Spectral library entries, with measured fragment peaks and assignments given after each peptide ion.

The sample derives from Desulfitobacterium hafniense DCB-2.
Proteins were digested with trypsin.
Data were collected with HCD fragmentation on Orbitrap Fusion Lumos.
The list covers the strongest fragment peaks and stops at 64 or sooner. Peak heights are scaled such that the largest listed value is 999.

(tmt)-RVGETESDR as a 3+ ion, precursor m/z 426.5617
102.06[259] "imm. E"
112.09[110] "imm. R-NH3"
115.09[70]
116.07[129]
158.06[47]
158.09[234] "y1-NH3"
158.12[93]
175.12[999] "y1"
178.25[74]
187.07[73] "int. GE"
188.13[62]
193.64[145] "b1^2"
199.65[398]
203.07[58] "int. SD"
203.10[88] "int. ET-CO"
213.09[61] "int. ET-H2O"
220.66[54]
229.18[78]
230.17[58] "tag ion"
231.10[90] "int. ET"
271.69[51] "b3^2"
273.12[110] "y2-NH3"
290.15[78] "y2"
322.21[206]
332.85[74]
336.21[156] "b4^2"
341.25[94]
344.25[85]
360.15[76] "y3-NH3"
364.72[45]
369.25[290]
372.73[157]
377.18[500] "y3"
386.73[85] "b5^2"
429.24[45]
437.26[259]
440.32[117]
451.25[188] "b6^2"
468.32[209] "b2-NH3"
480.77[120]
485.76[55] "b7-H2O^2"
488.21[160] "y4-H2O"
494.77[78] "b7^2"
506.22[313] "y4"
516.29[110]
525.34[518] "b3-NH3"
543.28[49] "b8-H2O^2"
552.28[187] "b8^2"
560.28[64]
560.78[88]
561.28[94]
561.79[114]
563.24[48]
589.26[51] "y5-H2O"
607.27[369] "y5"
626.38[120]
654.38[283] "b4-NH3"
718.30[62] "y6-H2O"
736.31[66] "y6"
737.42[57]
755.43[91] "b5-NH3"
793.33[182] "y7"
892.40[124] "y8"
946.43[64]
Probability correct: 99%